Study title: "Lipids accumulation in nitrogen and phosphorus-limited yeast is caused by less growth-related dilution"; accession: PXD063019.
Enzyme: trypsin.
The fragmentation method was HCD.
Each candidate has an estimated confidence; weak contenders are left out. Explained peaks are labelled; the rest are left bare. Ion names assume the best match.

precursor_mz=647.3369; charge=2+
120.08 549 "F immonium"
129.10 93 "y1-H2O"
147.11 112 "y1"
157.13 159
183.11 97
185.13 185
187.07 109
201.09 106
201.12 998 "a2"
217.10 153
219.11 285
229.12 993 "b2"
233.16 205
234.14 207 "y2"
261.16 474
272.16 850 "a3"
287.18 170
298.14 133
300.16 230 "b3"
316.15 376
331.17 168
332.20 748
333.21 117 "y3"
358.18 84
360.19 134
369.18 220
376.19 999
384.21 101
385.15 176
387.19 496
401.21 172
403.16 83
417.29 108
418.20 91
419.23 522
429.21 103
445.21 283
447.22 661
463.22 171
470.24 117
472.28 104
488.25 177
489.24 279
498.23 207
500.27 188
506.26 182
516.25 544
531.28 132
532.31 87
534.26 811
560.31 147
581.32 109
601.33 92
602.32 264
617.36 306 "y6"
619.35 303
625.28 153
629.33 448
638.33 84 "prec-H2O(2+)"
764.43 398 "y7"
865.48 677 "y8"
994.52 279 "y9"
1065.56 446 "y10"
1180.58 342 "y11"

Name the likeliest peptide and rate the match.
IDAETFGNIVSK
Estimated probability: 99%

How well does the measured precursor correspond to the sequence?
A theoretical m/z of 647.3379 puts the error at -1.5 ppm.

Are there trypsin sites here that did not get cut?
Zero missed sites.